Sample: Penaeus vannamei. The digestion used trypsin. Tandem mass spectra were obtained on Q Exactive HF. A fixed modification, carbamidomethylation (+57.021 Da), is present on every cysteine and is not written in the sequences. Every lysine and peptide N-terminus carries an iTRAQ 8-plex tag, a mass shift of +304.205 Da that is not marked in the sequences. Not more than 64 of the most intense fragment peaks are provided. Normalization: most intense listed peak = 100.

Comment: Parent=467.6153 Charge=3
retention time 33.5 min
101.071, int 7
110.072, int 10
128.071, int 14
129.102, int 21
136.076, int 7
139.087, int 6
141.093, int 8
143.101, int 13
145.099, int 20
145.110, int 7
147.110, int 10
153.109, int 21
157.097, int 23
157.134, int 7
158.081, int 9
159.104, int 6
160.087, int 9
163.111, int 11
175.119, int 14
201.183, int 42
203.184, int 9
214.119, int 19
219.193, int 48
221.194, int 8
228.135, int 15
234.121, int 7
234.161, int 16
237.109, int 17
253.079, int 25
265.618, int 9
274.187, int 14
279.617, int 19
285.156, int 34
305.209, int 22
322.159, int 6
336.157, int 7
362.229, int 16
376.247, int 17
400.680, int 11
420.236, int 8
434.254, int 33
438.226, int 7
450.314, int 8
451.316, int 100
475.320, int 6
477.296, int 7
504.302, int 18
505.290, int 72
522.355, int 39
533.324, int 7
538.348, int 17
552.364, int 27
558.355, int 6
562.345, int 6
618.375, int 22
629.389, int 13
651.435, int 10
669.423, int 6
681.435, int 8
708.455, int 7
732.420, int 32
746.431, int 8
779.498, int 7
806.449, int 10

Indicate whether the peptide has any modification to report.
No, nothing to report.

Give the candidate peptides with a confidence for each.
EAINFAK - confident

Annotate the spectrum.
| m/z | ion |
|---|---|
| 451.316 | y1 |
| 522.355 | y2 |
| 669.423 | y3 |
| 434.254 | b1 |
| 505.290 | b2 |
| 618.375 | b3 |
| 732.420 | b4 |
| 477.296 | a2 |